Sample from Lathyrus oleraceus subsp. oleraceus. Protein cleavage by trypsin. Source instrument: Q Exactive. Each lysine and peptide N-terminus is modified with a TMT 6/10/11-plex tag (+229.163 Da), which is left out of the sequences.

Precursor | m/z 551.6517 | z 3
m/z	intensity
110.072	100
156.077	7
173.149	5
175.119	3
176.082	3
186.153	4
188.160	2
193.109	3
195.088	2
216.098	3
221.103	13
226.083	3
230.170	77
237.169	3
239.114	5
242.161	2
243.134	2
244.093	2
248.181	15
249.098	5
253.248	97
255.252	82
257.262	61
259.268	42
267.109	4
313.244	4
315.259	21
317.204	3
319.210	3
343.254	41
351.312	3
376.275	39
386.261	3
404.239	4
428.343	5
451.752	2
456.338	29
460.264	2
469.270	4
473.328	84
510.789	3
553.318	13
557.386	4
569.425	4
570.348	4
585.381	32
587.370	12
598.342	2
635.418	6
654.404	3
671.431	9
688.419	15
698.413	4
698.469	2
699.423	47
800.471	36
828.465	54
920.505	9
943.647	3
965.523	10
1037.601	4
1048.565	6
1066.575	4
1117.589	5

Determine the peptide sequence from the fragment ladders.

The uncharged mass of the precursor at m/z 551.6517 (3+) is 1651.933 Da.

y ions in order from the C-terminus, measured from water plus a proton (19.018):
y1 376.275: +357.257 = K(+229.16)
y2 473.328: +97.053 = P
y3 587.370: +114.042 = N
y4 688.419: +101.049 = T
Subtract the last y ion from the whole peptide (MH+): 964.52 = residues left unassigned

b-ion series, N-terminus onward, starting at 1.007 (a proton):
b1 343.254: +342.247 = L/I with the terminal +229.16
b2 456.338: +113.084 = L/I
b3 585.381: +129.043 = E
b4 699.423: +114.042 = N
b5 828.465: +129.042 = E
b6 965.523: +137.058 = H
b7 1066.575: +101.052 = T
Delta mass, final b ion to full peptide (MH+ minus water): 568.35 = residues left unassigned

The spectrum matches IIENEHTNPK, whose calculated mass is 1651.930 Da. The steps do not tell L from I, so the letters chosen there are not shown by the ladders.

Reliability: 99%
Identified fragments: 110.072 -> Imm-H, 216.098 -> int. TN, 221.103 -> int. HT-H2O, 226.083 -> int. EN-H2O, 230.170 -> whole tag, 237.169 -> y2++, 239.114 -> int. HT, 243.134 -> int. IE, 244.093 -> int. EN, 249.098 -> int. EH-H2O, 267.109 -> int. EH, 315.259 -> a1, 343.254 -> b1, 376.275 -> y1, 404.239 -> y5-H2O++, 428.343 -> a2, 456.338 -> b2, 473.328 -> y2, 557.386 -> a3, 570.348 -> y3-NH3, 585.381 -> b3, 587.370 -> y3, 671.431 -> a4, 688.419 -> y4, 699.423 -> b4, 800.471 -> a5, 828.465 -> b5, 965.523 -> b6, 1048.565 -> b7-H2O, 1066.575 -> b7